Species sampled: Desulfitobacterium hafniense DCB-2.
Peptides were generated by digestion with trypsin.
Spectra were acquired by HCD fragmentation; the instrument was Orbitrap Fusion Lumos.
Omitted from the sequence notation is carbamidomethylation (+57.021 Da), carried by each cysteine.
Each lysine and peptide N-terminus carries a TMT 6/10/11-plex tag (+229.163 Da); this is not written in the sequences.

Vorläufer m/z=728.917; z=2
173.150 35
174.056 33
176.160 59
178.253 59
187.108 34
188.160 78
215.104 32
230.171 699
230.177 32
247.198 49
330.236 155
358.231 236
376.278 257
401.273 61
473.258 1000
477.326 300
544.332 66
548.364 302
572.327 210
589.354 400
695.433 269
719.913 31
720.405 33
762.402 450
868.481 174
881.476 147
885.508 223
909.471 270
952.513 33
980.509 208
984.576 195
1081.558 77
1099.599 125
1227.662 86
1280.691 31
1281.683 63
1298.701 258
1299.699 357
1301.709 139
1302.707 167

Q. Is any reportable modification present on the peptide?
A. Yes. The peptide carries the following: oxidation to kynurenine on W4.

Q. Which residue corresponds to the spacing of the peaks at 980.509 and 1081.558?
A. Observed 101.049, residue mass 101.048, matched to threonine (T).

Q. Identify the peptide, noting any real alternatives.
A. QDVW[+3.9949]FATK
Estimated confidence: 0.90
Also possible: n/a

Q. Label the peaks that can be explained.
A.
473.26,b2+
230.17,whole tag
762.40,b4+
548.36,y3+
477.33,y2+
909.47,b5+
695.43,y4+
376.28,y1+
358.23,b1+
885.51,y5+
572.33,b3+
980.51,b6+
984.58,y6+
868.48,y5-NH3+
330.24,a1+
881.48,a5+
1099.60,y7+
1081.56,b7+
544.33,a3+
187.11,internal DV-CO
952.51,a6+
720.41,precursor-NH3++
215.10,internal DV
719.91,precursor-H2O++

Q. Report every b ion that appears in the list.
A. b1, b2, b3, b4, b5, b6 and b7.

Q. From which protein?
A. Isocitrate dehydrogenase [NADP] (Dhaf_1523, B8FP50), residues 203 to 210.